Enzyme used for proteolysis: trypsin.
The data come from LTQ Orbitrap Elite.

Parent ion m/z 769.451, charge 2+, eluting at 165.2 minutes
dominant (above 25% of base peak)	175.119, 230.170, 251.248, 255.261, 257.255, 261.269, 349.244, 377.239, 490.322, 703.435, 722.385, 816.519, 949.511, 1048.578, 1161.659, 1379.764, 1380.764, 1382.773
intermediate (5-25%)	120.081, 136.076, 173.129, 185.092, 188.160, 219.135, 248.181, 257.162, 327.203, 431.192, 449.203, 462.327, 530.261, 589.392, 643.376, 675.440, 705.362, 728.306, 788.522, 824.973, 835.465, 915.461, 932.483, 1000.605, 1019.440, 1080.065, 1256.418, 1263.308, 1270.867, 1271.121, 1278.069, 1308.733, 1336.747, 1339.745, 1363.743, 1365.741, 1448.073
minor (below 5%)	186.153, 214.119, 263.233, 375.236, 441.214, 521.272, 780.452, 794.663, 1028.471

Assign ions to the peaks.
ion	m/z
y1	175.12
y3	375.24
y6	722.39
y7	835.47
y8	949.51
y9	1048.58
y10	1161.66
b1	377.24
b2	490.32
b3	589.39
b4	703.44
b5	816.52
b7	1000.61
y2-17	257.16
y4-17	521.27
y6-17	705.36
y8-17	932.48
a1	349.24
a2	462.33
a4	675.44
a5	788.52
int. PS	185.09
int. VN	214.12
int. IVN	327.20
int. PSYT	449.20
immonium F	120.08
immonium Y	136.08
whole tag	230.17

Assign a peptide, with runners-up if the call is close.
{"[TMT6plex]-FIVNLPSYTVR": "99%"}

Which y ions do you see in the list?
y1, y3, y6, y7, y8, y9 and y10.

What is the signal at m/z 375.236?
At m/z 375.236: y3, corresponding to the last 3 residues (TVR), charge 1+.

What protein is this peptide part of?
Proteasome subunit beta (MGAL_10B071292, A0A8B6CKU0), residues 181 to 191.

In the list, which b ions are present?
b1, b2, b3, b4, b5 and b7.